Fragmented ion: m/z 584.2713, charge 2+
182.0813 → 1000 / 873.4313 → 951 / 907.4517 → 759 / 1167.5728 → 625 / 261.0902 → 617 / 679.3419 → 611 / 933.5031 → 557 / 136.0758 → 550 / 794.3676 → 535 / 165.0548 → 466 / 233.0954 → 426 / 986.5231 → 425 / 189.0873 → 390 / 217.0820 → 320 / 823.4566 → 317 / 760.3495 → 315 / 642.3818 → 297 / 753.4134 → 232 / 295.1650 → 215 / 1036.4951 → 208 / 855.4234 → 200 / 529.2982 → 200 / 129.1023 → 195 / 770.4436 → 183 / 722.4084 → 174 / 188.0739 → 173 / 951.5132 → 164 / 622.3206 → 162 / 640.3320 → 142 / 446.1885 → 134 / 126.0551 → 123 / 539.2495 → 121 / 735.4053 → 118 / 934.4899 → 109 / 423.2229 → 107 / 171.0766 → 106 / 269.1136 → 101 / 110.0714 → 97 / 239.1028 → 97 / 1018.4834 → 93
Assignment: MELDGPKGTGY
Reliability: very strong
Precursor mass error: +0.2 ppm
Bonds covered: 7 of 10
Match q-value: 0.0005
Measured neutral mass: 1166.528 Da
Order not fixed by the main ion series: P6-T9
Assignments:
* 182.0813 = y1 +Y
* 239.1028 = y2 +G
* 622.3206 = y6
* 679.3419 = y7 +G
* 794.3676 = y8 +D
* 907.4517 = y9 +L
* 1036.4951 = y10 +E
* 261.0902 = b2 +ME
* 1018.4834 = y10-H2O
* 233.0954 = a2
* 136.0758 = immonium Y
Probably mixed in: SEQTGKELLY, charge 2, m/z 584.30; its peaks: b2 217.0820, y2 295.1650, b4 446.1885, y6 722.4084, b7 760.3495, y7 823.4566, b8 873.4313, y8 951.5132

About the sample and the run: organism=Homo sapiens. Sample details: material: primary tumor tissue (sigmoid colon); clinical group: colon adenocarcinoma; extract: HLA class I peptides (W6/32 immunoprecipitation). Proteolytic digestion was not part of the sample preparation. The data come from Orbitrap Ascend.